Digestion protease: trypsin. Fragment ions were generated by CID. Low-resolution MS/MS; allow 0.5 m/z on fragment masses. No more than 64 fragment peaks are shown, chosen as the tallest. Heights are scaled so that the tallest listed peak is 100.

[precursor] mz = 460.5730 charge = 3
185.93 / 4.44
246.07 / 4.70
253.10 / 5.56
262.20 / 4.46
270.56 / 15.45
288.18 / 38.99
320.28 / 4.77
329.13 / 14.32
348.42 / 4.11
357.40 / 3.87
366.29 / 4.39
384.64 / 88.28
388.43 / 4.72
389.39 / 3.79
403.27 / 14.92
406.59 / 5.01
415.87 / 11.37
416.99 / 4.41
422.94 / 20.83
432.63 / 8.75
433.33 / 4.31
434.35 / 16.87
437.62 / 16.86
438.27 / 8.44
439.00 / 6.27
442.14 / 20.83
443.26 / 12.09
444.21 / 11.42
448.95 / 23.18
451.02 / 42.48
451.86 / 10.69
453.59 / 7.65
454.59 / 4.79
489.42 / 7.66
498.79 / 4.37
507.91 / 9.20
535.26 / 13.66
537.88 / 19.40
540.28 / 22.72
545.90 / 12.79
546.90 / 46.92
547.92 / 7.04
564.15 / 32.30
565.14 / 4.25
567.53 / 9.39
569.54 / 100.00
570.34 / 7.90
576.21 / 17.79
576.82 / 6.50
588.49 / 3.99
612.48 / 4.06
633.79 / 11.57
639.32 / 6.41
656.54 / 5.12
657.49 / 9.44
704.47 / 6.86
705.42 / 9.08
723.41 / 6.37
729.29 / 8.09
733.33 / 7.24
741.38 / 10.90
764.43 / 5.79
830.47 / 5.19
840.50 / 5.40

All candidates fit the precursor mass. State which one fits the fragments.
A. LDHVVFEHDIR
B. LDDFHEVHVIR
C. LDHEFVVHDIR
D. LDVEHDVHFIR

Answer: C (LDHEFVVHDIR). How many b and y ions does each candidate match? 12 for A, 5 for B, 15 for C and 4 for D.

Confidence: very strong
Interpreted peaks:
mz,ion
384.64,y9^3
546.90,b9^2
288.18,y2
540.28,y4
422.94,y10^3
537.88,b9-18^2
576.21,y9^2
434.35,y7-18^2
403.27,y3
633.79,y10^2
741.38,b6
567.53,y9-18^2
507.91,y8^2
489.42,b8^2
639.32,y5
840.50,b7
320.28,y5^2
366.29,b3